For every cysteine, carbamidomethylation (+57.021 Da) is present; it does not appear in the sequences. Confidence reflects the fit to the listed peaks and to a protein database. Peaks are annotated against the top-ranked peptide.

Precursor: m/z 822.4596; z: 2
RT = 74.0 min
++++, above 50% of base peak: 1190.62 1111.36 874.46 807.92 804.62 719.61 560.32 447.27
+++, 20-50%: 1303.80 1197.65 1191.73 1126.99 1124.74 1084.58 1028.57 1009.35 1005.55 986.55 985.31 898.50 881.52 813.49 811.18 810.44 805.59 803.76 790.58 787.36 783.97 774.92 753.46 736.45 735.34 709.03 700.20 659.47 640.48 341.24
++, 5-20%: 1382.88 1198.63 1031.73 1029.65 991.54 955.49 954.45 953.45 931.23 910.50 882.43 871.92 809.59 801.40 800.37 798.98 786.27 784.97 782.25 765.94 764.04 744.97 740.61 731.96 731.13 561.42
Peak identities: 447.27 is y4; 560.32 is y5; 659.47 is y6; 787.36 is y7; 874.46 is y8; 1005.55 is y9; 1190.62 is y11; 1303.80 is y12; 709.03 is y13^2; 765.94 is y14^2; 341.24 is b3; 1084.58 is b10; 1197.65 is b11; 1382.88 is b13; 753.46 is b7-NH3; 813.49 is precursor-H2O^2; 561.42 is y5+i; 1191.73 is y11+i; 1198.63 is b11+i
Candidate: LNILGQMSQVIGQSR
How sure: high, 99%
Could also be: none close
Modified residues: none

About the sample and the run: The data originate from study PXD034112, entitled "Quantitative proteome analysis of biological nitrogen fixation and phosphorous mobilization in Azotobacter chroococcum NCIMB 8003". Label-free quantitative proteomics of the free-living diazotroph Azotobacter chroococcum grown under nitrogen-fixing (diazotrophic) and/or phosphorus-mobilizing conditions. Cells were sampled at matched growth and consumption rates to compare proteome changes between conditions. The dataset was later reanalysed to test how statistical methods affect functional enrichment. The peptides result from digestion with trypsin. The peptide ions were fragmented by CID; the mass spectrometer was Orbitrap Fusion. The fragment scans are low resolution (about ±0.5 m/z).